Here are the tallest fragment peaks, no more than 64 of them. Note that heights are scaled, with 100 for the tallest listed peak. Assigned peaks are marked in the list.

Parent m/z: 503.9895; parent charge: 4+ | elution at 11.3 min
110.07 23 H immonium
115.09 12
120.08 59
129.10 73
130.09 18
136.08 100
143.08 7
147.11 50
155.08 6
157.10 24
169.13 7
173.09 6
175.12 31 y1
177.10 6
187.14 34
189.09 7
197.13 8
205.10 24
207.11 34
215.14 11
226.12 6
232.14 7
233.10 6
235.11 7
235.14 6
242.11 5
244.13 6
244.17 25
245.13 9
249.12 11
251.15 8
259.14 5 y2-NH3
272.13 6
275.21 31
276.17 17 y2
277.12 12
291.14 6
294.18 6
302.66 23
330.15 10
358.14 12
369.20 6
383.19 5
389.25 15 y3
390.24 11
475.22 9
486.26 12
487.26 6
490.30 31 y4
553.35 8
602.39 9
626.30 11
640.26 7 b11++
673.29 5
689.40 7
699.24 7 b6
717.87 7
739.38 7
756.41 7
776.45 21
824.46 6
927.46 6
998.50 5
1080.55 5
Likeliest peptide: (+42.01)-M(+15.99)DHAADAHRTDLMTITR
P(correct): 80%
Runners-up: (+42.01)-MDHAADAHRTDLM(+15.99)TITR - 10%
Protein match: Fructose-1,6-bisphosphatase, cytosolic (LOC100821589, I1HTQ8)
Location: 1-17

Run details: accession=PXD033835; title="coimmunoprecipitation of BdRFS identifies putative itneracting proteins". Biological source: Brachypodium distachyon. Experimental condition: material: leaf; health: healthy; extract: co-immunoprecipitation eluate, in-gel trypsin digest. The digesting enzyme was trypsin. For these measurements the instrument was Q Exactive HF and fragmentation was done by HCD.